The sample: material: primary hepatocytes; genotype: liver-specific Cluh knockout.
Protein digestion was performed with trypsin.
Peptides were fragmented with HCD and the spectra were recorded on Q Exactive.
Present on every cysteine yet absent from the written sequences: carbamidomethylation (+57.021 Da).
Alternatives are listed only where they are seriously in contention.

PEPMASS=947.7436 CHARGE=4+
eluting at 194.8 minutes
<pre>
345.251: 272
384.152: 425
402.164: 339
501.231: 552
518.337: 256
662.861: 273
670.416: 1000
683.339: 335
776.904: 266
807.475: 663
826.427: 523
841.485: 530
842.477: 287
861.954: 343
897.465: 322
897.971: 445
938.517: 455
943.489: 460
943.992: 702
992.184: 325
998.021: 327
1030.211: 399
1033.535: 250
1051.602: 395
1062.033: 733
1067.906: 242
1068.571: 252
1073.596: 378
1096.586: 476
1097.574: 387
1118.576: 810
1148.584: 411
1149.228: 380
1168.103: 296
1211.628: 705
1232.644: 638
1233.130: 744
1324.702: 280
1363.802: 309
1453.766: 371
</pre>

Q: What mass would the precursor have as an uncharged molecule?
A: Take the m/z, subtract 1.00728, multiply what remains by 4, and you get 3786.945 Da.

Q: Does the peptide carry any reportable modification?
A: Yes, it carries acetylation on the N-terminus.

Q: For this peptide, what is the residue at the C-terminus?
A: Lysine [K].

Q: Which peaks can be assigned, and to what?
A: 345.251 [y3], 384.152 [b4-H2O], 402.164 [b4], 501.231 [b5], 662.861 [y11++], 670.416 [y6], 683.339 [b7-H2O], 776.904 [b14++], 807.475 [y7], 826.427 [b15++], 861.954 [b16++], 897.465 [b17++], 897.971 [b17++ iso1], 938.517 [y8], 943.489 [precursor-NH3++++], 992.184 [y28+++], 998.021 [y19++], 1033.535 [b21++], 1051.602 [y9], 1062.033 [b22++], 1096.586 [y31+++], 1118.576 [b23++], 1148.584 [b33+++], 1168.103 [b24++], 1211.628 [y10], 1232.644 [b25++], 1324.702 [y11], 1453.766 [y12]

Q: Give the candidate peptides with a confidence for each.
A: {"(ac)-SASNVSLLHETSRQVAAGGSAGLVEICLMHPLDVVK": "99%"}

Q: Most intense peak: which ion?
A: The peak at m/z 670.416 is y6: the last 6 residues (PLDVVK), charge 1+.

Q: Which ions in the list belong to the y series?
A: y3, y6, y7, y8, y9, y10, y11, y12, y19, y28 and y31.

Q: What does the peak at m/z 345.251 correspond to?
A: The ion y3 accounts for m/z 345.251: the last 3 residues (VVK), charge 1+.